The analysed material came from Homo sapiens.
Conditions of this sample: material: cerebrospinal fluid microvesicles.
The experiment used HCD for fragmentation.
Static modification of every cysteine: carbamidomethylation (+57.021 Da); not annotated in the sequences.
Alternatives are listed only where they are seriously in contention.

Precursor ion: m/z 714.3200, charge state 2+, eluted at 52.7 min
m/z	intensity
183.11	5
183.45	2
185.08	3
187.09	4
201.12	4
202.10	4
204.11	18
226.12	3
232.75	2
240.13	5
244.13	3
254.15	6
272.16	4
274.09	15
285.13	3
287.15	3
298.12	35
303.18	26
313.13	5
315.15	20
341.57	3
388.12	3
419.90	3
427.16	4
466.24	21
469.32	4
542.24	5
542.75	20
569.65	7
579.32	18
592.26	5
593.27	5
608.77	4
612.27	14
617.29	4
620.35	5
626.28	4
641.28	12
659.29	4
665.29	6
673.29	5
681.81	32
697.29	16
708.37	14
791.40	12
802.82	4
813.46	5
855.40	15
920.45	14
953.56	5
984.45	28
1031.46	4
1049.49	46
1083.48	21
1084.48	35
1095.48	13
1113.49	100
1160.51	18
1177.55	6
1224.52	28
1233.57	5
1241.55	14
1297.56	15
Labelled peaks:
- y(2) +RQ, 303.18
- y(3) +Y, 466.24
- y(4) +L, 579.32
- y(5) +E, 708.37
- y(6) +M(+15.99), 855.40
- y(7) +E, 984.45
- y(8) +E, 1113.49
- y(9) +Q, 1241.55
- b(2) +WQ, 315.15
- b(9)^2, 641.28
- y(6)-64, 791.40
- y(8)-64, 1049.49
- y(8)-18, 1095.48
- y(9)-64, 1177.55
- y(9)-17, 1224.52
- y(9)-18^2, 612.27
- b(2)-17, 298.12
- b(3)-17, 427.16
- a(2), 287.15
Leading candidate: WQEEM(+15.99)ELYRQ, firm
Precursor mass error: +4.7 ppm | Source protein: Apolipoprotein A-I (APOA1, P02647) | Residues: 132-141 | Species: Homo sapiens | Observed mass: 1426.625 Da